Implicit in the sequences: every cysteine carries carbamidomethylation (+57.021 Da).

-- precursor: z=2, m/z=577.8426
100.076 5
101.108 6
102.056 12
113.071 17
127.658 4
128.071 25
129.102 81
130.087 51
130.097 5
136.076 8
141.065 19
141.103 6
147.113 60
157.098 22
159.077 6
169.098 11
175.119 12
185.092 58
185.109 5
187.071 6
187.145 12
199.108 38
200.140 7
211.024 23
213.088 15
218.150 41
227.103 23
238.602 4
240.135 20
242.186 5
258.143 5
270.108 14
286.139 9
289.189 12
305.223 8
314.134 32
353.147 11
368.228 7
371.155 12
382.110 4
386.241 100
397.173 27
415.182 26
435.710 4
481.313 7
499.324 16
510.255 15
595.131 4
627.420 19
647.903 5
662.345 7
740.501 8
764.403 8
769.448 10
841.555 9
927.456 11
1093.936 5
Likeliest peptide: [Delta:H(2)C(2)]-TGETIKIPAAK (good)
Modifications: an acetaldehyde adduct on the N-terminus
Calculated monoisotopic mass: 1153.6707 Da
Precursor error: -0.0 ppm
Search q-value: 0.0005
From protein: DNA-binding protein HU family (hupB3, Q0K1U9)
Location: 65-75
Protein's organism: Cupriavidus necator
Peaks accounted for: 147.113 y1 | 218.150 y2 | 289.189 y3 | 386.241 y4 | 499.324 y5 | 627.420 y6 | 740.501 y7 | 841.555 y8 | 128.071 b1 | 185.092 b2 | 314.134 b3 | 415.182 b4 | 769.448 b7 | 129.102 y1-H2O | 130.087 y1-NH3 | 200.140 y2-H2O | 368.228 y4-H2O | 397.173 b4-H2O | 510.255 b5-H2O | 100.076 a1 | 157.098 a2 | 286.139 a3 | 141.103 internal PA-CO | 159.077 internal GE-CO | 169.098 internal PA | 187.071 internal GE | 240.135 internal PAA | 242.186 internal IK | 101.108 imm K | 102.056 imm E

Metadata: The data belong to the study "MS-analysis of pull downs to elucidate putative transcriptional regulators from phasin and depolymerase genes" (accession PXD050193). The specimen is from Cupriavidus necator H16. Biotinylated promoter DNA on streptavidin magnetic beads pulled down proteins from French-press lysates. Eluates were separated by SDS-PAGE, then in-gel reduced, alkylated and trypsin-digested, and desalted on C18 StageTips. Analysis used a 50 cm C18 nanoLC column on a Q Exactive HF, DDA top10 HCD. Conditions of this sample: strain: Re2058/pCB113 (derived from H16); material: promoter pull-down eluate from crude protein extract; medium: mineral salts medium with canola oil and urea; treatment: promoter DNA pull-down. Peptides were produced with trypsin as the protease. The instrument was Q Exactive HF. These are deconvoluted peaks, so an ion of higher charge, the precursor included, can appear at its 1+ m/z.